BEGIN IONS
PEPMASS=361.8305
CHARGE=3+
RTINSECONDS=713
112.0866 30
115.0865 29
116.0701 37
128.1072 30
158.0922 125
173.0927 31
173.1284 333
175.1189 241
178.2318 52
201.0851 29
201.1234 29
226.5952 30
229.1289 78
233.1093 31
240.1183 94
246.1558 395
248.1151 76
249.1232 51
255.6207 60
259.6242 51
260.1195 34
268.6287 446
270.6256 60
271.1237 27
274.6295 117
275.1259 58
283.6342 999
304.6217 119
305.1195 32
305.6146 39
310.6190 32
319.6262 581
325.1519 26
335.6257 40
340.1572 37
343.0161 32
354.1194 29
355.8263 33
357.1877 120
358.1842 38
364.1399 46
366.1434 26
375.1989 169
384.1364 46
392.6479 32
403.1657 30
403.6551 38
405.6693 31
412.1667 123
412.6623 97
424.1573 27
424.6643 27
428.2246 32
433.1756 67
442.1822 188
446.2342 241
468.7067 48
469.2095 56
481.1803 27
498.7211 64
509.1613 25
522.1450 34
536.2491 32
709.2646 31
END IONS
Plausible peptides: {"SIVNADAEAR plus a calcium ion in place of two protons (+37.947 Da), site not determined": "90%"}
Annotated peaks: 175.1189 [y1 +R], 246.1558 [y2 +A], 375.1989 [y3 +E], 446.2342 [y4 +A], 335.6257 [y6 2+ +AD[+37.9469]], 392.6479 [y7 2+ +N], 442.1822 [y8 2+ +V], 498.7211 [y9 2+ +I], 201.1234 [b2 +SI], 158.0922 [y1-NH3], 229.1289 [y2-NH3], 357.1877 [y3-H2O], 428.2246 [y4-H2O], 384.1364 [y7-NH3 2+], 433.1756 [y8-H2O 2+], 173.1284 [a2], 355.8263 [p-H2O 3+], 112.0866 [immonium R-NH3]

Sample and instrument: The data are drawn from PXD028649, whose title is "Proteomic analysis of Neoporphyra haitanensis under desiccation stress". The sample comes from Pyropia haitanensis. Sample details: material: thalli; treatment: hydrated (control). The protease used was trypsin. Tandem mass spectra were obtained on Orbitrap Fusion Lumos by means of HCD fragmentation.